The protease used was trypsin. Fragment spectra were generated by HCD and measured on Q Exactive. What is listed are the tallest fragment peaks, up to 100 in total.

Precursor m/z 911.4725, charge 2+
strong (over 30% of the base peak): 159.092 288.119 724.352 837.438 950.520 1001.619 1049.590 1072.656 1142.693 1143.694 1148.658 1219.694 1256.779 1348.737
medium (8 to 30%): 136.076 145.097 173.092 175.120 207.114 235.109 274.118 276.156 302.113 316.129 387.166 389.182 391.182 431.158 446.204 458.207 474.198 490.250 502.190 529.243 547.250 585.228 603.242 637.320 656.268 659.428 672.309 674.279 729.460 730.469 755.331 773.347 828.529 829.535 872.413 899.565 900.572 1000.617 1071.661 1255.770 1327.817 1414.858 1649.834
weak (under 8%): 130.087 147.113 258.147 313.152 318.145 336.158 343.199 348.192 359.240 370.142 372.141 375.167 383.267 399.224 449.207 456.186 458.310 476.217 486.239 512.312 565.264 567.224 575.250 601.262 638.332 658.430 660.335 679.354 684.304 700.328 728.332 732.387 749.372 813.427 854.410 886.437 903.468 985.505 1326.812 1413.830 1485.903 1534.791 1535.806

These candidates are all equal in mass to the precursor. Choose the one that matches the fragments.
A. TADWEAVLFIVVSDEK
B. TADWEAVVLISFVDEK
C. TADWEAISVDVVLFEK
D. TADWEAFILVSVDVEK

Result: B, TADWEAVVLISFVDEK.

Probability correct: 99%
Ions assigned: 1049.590 (y9), 724.352 (y6), 950.520 (y8), 1219.694 (y11), 1148.658 (y10), 837.438 (y7), 288.119 (b3), 1348.737 (y12), 159.092 (immonium W), 773.347 (b7), 637.320 (y5), 391.182 (y3), 674.279 (b6), 603.242 (b5), 656.268 (b6-18), 145.097 (a2), 474.198 (b4), 302.113 (int(DW)), 173.092 (b2), 490.250 (y4), 446.204 (a4), 274.118 (int(DW-28)), 276.156 (y2), 387.166 (int(WEA)), 316.129 (int(WE)), 872.413 (b8), 585.228 (b5-18), 755.331 (b7-18), 235.109 (int(SF)), 207.114 (int(SF-28)), 431.158 (int(DWE)), 1649.834 (y14), 854.410 (b8-18), 258.147 (y2-18), 985.505 (b9), 456.186 (b4-18), 449.207 (int(SFVD)), 575.250 (a5), 486.239 (int(WEAV)), 383.267 (int(AVVL)), 348.192 (int(ISF)), 147.113 (y1), 399.224 (int(EAVV)), 130.087 (y1-17)